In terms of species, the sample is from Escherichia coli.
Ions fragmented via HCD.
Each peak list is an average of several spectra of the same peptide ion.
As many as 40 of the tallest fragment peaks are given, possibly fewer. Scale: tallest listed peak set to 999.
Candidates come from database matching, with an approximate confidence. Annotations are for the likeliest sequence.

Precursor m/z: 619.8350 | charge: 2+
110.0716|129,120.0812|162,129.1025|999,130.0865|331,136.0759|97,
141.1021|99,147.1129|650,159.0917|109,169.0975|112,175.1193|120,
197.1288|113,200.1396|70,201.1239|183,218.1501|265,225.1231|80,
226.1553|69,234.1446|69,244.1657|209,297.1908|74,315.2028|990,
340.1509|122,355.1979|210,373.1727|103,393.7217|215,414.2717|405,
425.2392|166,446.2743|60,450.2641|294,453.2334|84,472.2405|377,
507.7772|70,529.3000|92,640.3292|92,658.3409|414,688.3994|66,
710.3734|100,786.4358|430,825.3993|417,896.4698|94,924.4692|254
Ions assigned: 147.1129 -> y1 +K, 218.1501 -> y2 +A, 315.2028 -> y3 +P, 414.2717 -> y4 +V, 529.3000 -> y5 +D, 658.3409 -> y6 +E, 786.4358 -> y7 +K, 393.7217 -> y7++, 450.2641 -> y8++ +I, 507.7772 -> y9++ +D, 225.1231 -> b2 +Q[-17.0265]L, 340.1509 -> b3 +D, 453.2334 -> b4 +I, 710.3734 -> b6 +KE, 825.3993 -> b7 +D, 924.4692 -> b8 +V, 129.1025 -> y1-H2O, 130.0865 -> y1-NH3, 200.1396 -> y2-H2O, 201.1239 -> y2-NH3, 297.1908 -> y3-H2O, 640.3292 -> y6-H2O, 197.1288 -> a2, 425.2392 -> a4, 896.4698 -> a8, 141.1021 -> PA-CO internal, 169.0975 -> PA internal, 373.1727 -> KED internal, 472.2405 -> KEDV internal
Peptide candidates:
  Q[-17.0265]LDIKEDVPAK 99%
Modified residues: cyclisation to pyroglutamate on Q1; Molecular formula: C55H91N13O19; Share of listed intensity explained: 86%; Protein: Glycerol dehydrogenase (gldA, P0A9S5); Organism: Escherichia coli